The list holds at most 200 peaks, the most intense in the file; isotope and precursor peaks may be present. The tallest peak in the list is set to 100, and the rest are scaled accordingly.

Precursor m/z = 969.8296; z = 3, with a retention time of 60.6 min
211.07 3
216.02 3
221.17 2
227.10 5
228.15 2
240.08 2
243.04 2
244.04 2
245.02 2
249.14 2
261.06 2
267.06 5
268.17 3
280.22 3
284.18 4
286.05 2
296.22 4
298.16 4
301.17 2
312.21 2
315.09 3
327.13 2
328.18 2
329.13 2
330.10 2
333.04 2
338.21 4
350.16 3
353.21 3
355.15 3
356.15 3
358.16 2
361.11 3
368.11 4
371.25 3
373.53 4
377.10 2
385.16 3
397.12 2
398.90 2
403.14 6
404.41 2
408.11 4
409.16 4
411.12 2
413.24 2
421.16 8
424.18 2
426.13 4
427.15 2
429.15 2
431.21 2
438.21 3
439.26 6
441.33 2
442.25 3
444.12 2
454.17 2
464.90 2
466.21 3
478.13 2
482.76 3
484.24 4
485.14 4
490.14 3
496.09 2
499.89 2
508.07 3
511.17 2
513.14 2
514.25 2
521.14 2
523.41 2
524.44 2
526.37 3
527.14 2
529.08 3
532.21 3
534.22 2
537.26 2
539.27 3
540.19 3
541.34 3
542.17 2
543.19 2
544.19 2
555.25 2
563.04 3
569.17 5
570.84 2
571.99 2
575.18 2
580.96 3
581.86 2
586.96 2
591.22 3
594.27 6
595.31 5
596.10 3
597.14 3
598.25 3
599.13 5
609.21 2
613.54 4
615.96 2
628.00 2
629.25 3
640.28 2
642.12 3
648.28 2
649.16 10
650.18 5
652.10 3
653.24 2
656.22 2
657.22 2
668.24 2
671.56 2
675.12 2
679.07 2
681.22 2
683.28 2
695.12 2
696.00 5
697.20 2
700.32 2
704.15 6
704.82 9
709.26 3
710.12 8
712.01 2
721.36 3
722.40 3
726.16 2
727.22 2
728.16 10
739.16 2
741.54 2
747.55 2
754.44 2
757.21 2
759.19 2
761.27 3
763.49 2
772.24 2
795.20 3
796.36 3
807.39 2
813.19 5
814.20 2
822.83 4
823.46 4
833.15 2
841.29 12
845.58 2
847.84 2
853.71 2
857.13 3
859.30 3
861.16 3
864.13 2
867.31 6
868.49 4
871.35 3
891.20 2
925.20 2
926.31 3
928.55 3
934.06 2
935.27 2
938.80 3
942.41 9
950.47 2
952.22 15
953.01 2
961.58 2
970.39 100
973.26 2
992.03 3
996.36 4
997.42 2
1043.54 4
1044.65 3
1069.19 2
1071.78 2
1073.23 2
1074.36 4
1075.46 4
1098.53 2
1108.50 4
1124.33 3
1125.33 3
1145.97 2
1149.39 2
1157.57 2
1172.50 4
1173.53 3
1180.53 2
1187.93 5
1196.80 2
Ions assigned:
338.21  y(2)
867.31  y(7)
996.36  y(8)
1124.33  y(9)
704.15  y(12)++
421.16  b(3)
649.16  b(5)
859.30  b(7)
594.27  b(10)++
403.14  b(3)-H2O
841.29  b(7)-H2O
650.18  b(5) 13C
868.49  y(7) 13C
997.42  y(8) 13C
Candidate: KYEDLPLSQLLSLPADQEGNTWAYR
Assignment confidence: 90%
Competing matches: none close
Mods: none
Monoisotopic mass: 2906.4450 Da
Cleavages seen: 9 of 24
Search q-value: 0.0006
Taxon: Bacillus subtilis
Measured neutral mass: 2906.467 Da

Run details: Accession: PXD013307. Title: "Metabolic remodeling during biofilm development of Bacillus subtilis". Species sampled: Bacillus subtilis subsp. subtilis NCIB 3610 = ATCC 6051 = DSM 10. Sample details: strain: NCIB 3610; material: pellicle biofilm cells; time: 28 h. The protein sample was treated with trypsin for digestion. Fragment ions were generated by HCD. Expect fragment mass errors of up to 0.5 m/z.